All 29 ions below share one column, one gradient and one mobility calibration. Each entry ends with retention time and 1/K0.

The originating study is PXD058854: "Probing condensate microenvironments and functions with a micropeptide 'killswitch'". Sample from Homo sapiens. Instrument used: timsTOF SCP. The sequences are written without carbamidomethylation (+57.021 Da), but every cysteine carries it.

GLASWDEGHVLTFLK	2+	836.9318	47.9	1.141
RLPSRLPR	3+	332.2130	14.8	0.705
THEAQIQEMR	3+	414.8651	14.1	0.715
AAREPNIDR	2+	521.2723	11.8	0.836
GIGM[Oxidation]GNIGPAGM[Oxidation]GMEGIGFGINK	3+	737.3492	43.3	0.974
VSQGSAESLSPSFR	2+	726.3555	26.6	0.997
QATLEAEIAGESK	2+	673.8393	28.3	0.960
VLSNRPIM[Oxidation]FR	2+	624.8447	24.4	0.966
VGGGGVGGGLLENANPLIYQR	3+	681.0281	45.8	0.921
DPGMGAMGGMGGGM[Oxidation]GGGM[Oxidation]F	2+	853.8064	37.6	1.059
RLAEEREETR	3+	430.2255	10.7	0.743
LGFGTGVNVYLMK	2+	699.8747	46.3	1.016
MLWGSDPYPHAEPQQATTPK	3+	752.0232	33.3	1.023
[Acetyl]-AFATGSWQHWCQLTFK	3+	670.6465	44.2	0.923
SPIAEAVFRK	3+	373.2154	26.9	0.709
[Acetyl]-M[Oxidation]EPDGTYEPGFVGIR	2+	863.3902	41.3	1.078
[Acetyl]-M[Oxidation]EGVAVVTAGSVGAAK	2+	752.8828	34.1	1.129
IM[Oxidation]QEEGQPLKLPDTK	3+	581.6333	27.0	0.870
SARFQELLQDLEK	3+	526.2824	44.6	0.814
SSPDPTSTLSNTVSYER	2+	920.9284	30.0	1.108
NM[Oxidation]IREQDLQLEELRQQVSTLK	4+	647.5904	39.7	0.937
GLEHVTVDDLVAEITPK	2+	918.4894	50.4	1.131
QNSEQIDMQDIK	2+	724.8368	25.5	0.993
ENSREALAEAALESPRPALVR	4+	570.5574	35.3	0.900
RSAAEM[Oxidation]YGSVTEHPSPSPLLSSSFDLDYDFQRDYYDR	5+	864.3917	47.0	1.071
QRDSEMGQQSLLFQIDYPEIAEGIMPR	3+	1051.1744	58.9	1.057
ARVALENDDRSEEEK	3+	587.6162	12.5	0.866
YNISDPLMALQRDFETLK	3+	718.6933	60.2	0.906
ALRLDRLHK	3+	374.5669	16.3	0.681